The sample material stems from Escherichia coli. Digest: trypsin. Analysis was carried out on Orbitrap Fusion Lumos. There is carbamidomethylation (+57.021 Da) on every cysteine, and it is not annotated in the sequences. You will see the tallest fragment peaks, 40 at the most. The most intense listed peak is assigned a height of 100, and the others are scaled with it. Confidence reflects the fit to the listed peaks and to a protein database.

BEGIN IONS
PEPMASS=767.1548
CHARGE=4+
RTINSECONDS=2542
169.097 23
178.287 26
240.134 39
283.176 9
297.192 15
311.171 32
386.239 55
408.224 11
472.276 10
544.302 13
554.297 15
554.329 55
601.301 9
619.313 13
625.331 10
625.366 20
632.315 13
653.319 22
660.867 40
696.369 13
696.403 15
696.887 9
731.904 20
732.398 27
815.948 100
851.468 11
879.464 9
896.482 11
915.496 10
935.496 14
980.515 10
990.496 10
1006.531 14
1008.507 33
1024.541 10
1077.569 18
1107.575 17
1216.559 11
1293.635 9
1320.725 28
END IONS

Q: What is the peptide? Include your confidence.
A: TGSLIM[Oxidation]IFEVEGAAPAAAPAKQEAAAPAPAAK
Probability correct: 99%
Also possible: none

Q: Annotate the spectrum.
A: 386.239 is y4+ | 554.329 is y6+ | 625.366 is y7+ | 696.403 is y8+ | 896.482 is y10+ | 1024.541 is y11+ | 1320.725 is y14+ | 660.867 is y14++ | 731.904 is y16++ | 815.948 is y18++ | 544.302 is y18+++ | 851.468 is y19++ | 915.496 is y21++ | 472.276 is b5+ | 619.313 is b6+ | 732.398 is b7+ | 879.464 is b8+ | 1008.507 is b9+ | 1107.575 is b10+ | 1293.635 is b12+ | 1006.531 is y11-H2O+ | 601.301 is b6-H2O+ | 990.496 is b9-H2O+ | 980.515 is a9+ | 169.097 is AP internal | 240.134 is AAP internal | 297.192 is PAK internal | 311.171 is AAPA internal | 408.224 is PAAAP internal | 625.331 is PAKQEA internal

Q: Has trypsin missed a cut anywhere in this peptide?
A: The peptide has 1, after K21.